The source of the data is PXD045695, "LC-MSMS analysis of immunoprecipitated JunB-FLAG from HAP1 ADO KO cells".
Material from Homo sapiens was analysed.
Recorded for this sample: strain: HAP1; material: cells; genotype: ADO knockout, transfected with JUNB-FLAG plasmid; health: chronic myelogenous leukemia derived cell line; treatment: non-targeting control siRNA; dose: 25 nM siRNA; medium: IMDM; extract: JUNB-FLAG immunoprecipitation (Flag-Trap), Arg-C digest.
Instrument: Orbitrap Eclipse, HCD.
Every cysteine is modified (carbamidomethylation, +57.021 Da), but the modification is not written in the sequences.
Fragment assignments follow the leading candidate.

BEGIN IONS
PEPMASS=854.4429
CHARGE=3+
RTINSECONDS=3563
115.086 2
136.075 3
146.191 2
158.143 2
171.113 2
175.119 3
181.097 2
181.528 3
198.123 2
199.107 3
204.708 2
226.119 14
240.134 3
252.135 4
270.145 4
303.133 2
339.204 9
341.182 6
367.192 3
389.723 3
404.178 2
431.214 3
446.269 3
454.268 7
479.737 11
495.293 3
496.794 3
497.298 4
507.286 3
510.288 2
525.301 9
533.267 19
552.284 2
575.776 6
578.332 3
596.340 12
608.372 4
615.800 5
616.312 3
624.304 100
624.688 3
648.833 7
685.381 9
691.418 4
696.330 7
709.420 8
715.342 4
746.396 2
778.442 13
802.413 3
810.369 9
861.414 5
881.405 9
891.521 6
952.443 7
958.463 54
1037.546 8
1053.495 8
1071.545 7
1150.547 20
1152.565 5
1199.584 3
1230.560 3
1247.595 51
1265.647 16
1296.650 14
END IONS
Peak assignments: {"y1+": 175.119, "b3-NH3+": 240.134, "int. PQL": 339.204, "y7++": 431.214, "y8++": 479.737, "b11-H2O++": 510.288, "y11++": 648.833, "b7+": 685.381, "y7+": 861.414, "y8+": 958.463, "b11+": 1037.546, "y9+": 1071.545, "b13+": 1265.647, "y11+": 1296.650}
Leading candidate: KAGSVELPAPSPMPQLPPDTLEMR [probable, 90%]
Mods: none
Molecular formula: C112H185N29O35S2
Precursor mass error: +1.5 ppm
Neutral mass: 2560.307 Da
Stretches of unproven order: K1-L7, P8-S11, P12-M13, P14-Q15, P18-M23